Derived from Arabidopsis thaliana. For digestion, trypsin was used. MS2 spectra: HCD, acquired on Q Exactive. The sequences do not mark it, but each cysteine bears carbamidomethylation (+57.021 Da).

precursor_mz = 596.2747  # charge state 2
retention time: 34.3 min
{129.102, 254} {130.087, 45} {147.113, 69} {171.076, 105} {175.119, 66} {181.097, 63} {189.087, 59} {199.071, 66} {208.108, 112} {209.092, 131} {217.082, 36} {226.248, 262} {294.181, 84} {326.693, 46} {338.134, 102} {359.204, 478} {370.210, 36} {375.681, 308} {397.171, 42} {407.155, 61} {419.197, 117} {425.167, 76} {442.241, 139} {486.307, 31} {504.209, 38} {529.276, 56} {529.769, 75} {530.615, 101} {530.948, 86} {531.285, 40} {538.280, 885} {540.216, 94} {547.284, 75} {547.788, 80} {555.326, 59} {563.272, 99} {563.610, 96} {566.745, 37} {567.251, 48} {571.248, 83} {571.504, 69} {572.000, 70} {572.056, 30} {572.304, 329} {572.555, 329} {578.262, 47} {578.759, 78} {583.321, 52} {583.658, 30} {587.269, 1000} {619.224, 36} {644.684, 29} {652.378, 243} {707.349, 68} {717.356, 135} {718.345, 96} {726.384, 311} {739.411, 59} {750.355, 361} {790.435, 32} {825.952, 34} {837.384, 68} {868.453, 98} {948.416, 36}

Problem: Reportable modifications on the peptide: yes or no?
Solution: Yes, the following: phosphorylation on T7.

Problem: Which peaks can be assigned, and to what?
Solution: 175.119 is y1; 359.204 is y3; 540.216 is y4; 750.355 is y6; 375.681 is y6^2+; 837.384 is y7; 419.197 is y7^2+; 442.241 is y4-98; 555.326 is y5-98; 652.378 is y6-98; 326.693 is y6-98^2+; 739.411 is y7-98; 370.210 is y7-98^2+; 868.453 is y8-98; 948.416 is y8-18; 208.108 is b2-18; 209.092 is b2-17; 338.134 is b3-17; 425.167 is b4-17; 547.284 is p-98^2+; 587.269 is p-18^2+; 189.087 is internal-ES-28; 199.071 is internal-ES-18; 217.082 is internal-ES; 547.788 is p-98^2+ M+1

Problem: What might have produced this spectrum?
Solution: QPESPLT[Phospho]PSR, confident, 99%

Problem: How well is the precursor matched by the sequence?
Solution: Expected m/z 596.2739; deviation +1.3 ppm.